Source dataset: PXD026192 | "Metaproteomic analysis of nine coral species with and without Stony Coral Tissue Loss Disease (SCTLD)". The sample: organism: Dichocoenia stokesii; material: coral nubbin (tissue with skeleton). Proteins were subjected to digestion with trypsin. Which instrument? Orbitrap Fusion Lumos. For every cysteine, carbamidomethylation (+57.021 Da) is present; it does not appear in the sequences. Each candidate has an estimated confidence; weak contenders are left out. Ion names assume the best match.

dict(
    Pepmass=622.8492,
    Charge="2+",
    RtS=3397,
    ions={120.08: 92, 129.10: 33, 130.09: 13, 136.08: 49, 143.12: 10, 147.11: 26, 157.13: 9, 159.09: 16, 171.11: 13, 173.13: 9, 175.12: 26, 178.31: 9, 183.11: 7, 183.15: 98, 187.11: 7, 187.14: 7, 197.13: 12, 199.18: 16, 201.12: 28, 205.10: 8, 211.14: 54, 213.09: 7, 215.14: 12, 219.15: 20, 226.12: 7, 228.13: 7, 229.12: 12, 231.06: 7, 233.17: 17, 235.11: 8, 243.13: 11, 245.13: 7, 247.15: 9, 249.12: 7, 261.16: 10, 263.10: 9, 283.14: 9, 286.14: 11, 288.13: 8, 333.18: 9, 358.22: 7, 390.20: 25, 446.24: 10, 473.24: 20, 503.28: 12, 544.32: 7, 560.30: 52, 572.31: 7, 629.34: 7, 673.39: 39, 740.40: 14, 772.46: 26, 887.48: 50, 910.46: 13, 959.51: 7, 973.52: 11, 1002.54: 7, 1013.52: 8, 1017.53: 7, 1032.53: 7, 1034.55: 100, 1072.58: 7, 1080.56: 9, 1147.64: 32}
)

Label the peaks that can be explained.
147.11: y1 | 333.18: y3 | 390.20: y4 | 503.28: y5 | 560.30: y6 | 673.39: y7 | 772.46: y8 | 887.48: y9 | 1034.55: y10 | 1147.64: y11 | 211.14: b2 | 358.22: b3 | 473.24: b4 | 572.31: b5 | 129.10: y1-H2O | 130.09: y1-NH3 | 1017.53: y10-NH3 | 183.15: a2 | 143.12: internal-IG-CO | 171.11: internal-IG | 228.13: internal-GLG | 233.17: internal-IF-CO | 235.11: internal-FD-CO | 261.16: internal-IF | 263.10: internal-FD | 120.08: imm(F)

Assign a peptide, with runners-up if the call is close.
PIFDVIGLGGEK (99%)

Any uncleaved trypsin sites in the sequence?
It has none.